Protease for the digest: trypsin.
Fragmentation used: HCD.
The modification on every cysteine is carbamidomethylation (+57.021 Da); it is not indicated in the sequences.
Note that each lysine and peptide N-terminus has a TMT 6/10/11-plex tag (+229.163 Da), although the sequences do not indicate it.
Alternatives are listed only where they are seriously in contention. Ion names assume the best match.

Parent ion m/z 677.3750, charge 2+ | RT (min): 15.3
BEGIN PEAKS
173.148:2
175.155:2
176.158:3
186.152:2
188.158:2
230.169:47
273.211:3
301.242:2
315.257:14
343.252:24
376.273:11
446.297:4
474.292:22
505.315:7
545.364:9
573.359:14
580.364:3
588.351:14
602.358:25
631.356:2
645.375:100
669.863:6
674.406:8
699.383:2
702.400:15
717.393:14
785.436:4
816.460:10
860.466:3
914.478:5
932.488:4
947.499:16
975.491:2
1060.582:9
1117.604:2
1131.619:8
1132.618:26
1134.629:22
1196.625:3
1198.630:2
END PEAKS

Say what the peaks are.
| m/z | ion |
|---|---|
| 376.273 | y1 +K |
| 505.315 | y2 +E |
| 343.252 | b1 +L |
| 474.292 | b2 +M |
| 573.359 | b3 +V |
| 702.400 | b4 +E |
| 588.351 | y3-CH4SO |
| 717.393 | y4-CH4SO |
| 816.460 | y5-CH4SO |
| 947.499 | y6-CH4SO |
| 785.436 | b5-CH4SO |
| 914.478 | b6-CH4SO |
| 315.257 | a1 |
| 446.297 | a2 |
| 545.364 | a3 |
| 674.406 | a4 |
| 645.375 | parent-CH4SO^2 |
| 230.169 | intact tag |

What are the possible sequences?
LMVEM[Oxidation]EK - 99%

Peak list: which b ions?
b1, b2, b3 and b4.

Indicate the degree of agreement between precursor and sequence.
The deviation from the calculated m/z of 677.3797 is -7.0 ppm.

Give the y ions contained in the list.
y1 and y2.